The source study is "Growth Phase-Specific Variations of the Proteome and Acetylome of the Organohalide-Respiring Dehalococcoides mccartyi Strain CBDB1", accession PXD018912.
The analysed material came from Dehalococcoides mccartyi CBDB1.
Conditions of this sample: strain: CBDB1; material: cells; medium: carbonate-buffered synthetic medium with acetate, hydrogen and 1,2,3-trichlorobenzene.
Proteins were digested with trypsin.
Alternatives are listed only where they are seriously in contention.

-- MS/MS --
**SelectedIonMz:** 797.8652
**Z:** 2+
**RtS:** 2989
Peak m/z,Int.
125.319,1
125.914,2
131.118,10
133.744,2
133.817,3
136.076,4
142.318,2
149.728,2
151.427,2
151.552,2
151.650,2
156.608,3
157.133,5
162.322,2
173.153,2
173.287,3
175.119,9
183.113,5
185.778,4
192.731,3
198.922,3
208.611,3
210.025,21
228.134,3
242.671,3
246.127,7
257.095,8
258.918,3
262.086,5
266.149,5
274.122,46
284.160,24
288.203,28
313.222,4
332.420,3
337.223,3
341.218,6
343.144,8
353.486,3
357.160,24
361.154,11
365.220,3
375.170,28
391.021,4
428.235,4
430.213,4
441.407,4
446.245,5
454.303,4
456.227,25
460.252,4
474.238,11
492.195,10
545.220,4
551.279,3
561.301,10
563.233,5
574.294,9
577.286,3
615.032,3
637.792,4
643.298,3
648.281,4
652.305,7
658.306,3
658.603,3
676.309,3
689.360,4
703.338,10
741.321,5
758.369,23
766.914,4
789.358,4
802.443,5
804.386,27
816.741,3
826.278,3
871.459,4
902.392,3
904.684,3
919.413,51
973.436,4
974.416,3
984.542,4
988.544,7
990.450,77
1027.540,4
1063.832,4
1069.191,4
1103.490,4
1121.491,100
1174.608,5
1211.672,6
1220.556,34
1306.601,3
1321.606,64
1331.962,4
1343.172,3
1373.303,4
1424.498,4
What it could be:
1) IC(cam)TVMADTENGDLR [near certain]
Modified residues: carbamidomethylation on C2; Elemental formula: C63H107N19O25S2; Theoretical neutral mass: 1593.7127 Da; Order not fixed by the main ion series: G11-D12
Fragment ions: 175.119 is y1; 288.203 is y2; 460.252 is y4; 574.294 is y5; 703.338 is y6; 804.386 is y7; 919.413 is y8; 990.450 is y9; 1121.491 is y10; 1220.556 is y11; 1321.606 is y12; 741.321 is y13++; 274.122 is b2; 375.170 is b3; 474.238 is b4; 902.392 is y8-NH3; 1103.490 is y10-H2O; 652.305 is y12-H2O++; 357.160 is b3-H2O; 456.227 is b4-H2O; 658.306 is b6-H2O; 246.127 is a2; 446.245 is a4; 789.358 is p-NH3++; 262.086 is int C(cam)T; 343.144 is int C(cam)TV-H2O; 361.154 is int C(cam)TV; 492.195 is int C(cam)TVM